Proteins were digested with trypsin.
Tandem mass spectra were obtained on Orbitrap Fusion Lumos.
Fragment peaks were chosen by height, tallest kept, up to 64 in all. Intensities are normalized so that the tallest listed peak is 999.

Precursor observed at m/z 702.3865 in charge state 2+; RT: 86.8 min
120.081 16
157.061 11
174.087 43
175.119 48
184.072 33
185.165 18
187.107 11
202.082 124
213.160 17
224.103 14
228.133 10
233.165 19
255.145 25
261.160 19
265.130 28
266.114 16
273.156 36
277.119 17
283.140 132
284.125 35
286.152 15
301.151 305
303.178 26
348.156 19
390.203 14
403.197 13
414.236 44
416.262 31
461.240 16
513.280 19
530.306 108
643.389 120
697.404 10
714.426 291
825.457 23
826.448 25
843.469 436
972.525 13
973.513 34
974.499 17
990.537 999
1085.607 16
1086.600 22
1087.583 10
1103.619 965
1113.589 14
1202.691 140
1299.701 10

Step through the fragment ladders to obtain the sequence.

The neutral mass of the precursor (m/z 702.3865, 2+) is 1402.758 Da.

For the y series, read from the C-terminus and start from water plus a proton (19.018):
y1 175.119: +156.101 = R
y2 303.178: +128.059 = Q
y3 416.262: +113.084 = L/I
y4 530.306: +114.044 = N
y5 643.389: +113.083 = L/I
y6 714.426: +71.037 = A
y7 843.469: +129.043 = E
y8 990.537: +147.068 = F
y9 1103.619: +113.082 = L/I
y10 1202.691: +99.072 = V
Last y ion to MH+: 201.07 = tentatively N + S, order unknown

b ladder as read from the N-terminus, with a proton (1.007) as the base:
b2 202.082: +201.075 = tentatively N + S, order unknown
b3 301.151: +99.069 = V
b4 414.236: +113.085 = L/I

These singly charged ions give only part of the sequence: [201.075]VLFEALNLQR. L = Leu or Ile.

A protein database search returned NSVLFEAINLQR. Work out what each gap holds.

201.075 Da is NS, whose residues add up to 201.075.
Its calculated mass is 1402.757 Da, and the precursor gives 1402.758.

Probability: 0.99
Identified fragments:
ion	m/z
Imm-F	120.08
a2	174.09
y1	175.12
b2-H2O	184.07
int VL-CO	185.17
int SV	187.11
b2	202.08
int VL	213.16
int IN	228.13
int LF-CO	233.17
int LF	261.16
a3	273.16
int FE	277.12
b3-H2O	283.14
b3-NH3	284.13
y2-NH3	286.15
b3	301.15
y2	303.18
int FEA	348.16
int LFE	390.20
b4	414.24
y3	416.26
int LFEA	461.24
y4-NH3	513.28
y4	530.31
y5	643.39
y6-NH3	697.40
y6	714.43
y7-H2O	825.46
y7-NH3	826.45
y7	843.47
y8-H2O	972.53
y8-NH3	973.51
y8	990.54
y9-H2O	1085.61
y9-NH3	1086.60
y9	1103.62
y10	1202.69